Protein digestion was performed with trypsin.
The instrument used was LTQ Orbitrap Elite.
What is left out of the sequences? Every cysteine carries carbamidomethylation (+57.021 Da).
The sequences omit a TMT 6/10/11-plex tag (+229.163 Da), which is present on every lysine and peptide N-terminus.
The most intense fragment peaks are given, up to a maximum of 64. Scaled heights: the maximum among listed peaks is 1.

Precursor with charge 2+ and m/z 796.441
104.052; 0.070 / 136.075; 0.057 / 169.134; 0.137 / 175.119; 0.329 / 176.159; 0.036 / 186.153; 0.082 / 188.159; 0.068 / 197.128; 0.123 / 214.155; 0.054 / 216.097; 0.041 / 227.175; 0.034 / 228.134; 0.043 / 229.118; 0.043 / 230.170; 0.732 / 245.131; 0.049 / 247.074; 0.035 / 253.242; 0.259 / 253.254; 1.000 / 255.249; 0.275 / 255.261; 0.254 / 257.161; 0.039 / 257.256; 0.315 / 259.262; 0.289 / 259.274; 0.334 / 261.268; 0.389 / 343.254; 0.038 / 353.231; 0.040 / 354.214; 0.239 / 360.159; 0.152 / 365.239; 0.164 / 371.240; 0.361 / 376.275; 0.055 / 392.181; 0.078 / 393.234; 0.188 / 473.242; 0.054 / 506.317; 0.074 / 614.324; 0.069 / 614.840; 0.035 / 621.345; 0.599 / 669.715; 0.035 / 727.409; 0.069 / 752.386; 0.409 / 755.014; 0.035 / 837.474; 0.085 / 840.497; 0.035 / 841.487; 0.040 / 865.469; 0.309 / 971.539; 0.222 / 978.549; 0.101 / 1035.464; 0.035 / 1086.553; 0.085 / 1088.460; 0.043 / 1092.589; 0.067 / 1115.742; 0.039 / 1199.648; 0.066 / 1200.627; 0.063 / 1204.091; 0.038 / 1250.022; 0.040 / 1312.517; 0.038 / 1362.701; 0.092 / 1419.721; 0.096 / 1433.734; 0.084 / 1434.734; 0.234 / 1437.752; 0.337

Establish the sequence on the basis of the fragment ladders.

Precursor m/z 796.441, charge 2+, neutral mass 1590.867 Da.

Series: y; read from: C-terminus; start: water plus a proton (19.018):
y1 175.119: +156.101 = R
y3 371.240: +196.121 = a gap (could be P + V, in either order)
y5 614.324: +243.084 = a gap (could be D + Q, or E + N, or G + W, in either order)
y6 727.409: +113.085 = L/I
y7 840.497: +113.088 = L/I
y8 971.539: +131.042 = M
y9 1086.553: +115.014 = D
y10 1199.648: +113.095 = L/I
Intact peptide (MH+) less the final y ion: 392.23 = Y with the terminal +229.16

From the N-terminus, the b series, with one proton (1.007) as its origin:
b1 393.234: +392.227 = Y with the terminal +229.16
b2 506.317: +113.083 = L/I
b3 621.345: +115.028 = D
b4 752.386: +131.041 = M
b5 865.469: +113.083 = L/I
b6 978.549: +113.080 = L/I
b7 1092.589: +114.040 = N

Given the precursor mass, the b ion at 1092.589 and the y ion at 371.240 break bonds that are 129.05 apart: E

Together the steps give YLDMLLNE[196.121]R, with each open stretch written as its mass. Any L could be I.

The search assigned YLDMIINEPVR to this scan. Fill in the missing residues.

PV accounts for the 196.121 gap (calc. 196.121).
Total: 1590.864 Da calculated, 1590.867 Da from the precursor.

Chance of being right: 0.99
Fragment annotation:
mz,ion
104.05,imm M
136.08,imm Y
175.12,y1+
230.17,intact tag
257.16,y2-NH3+
353.23,y3-H2O+
354.21,y3-NH3+
360.16,internal LDM
365.24,a1+
371.24,y3+
393.23,b1+
473.24,internal LDMI
506.32,b2+
614.32,y5+
621.35,b3+
727.41,y6+
752.39,b4+
837.47,a5+
840.50,y7+
865.47,b5+
971.54,y8+
978.55,b6+
1086.55,y9+
1092.59,b7+
1199.65,y10+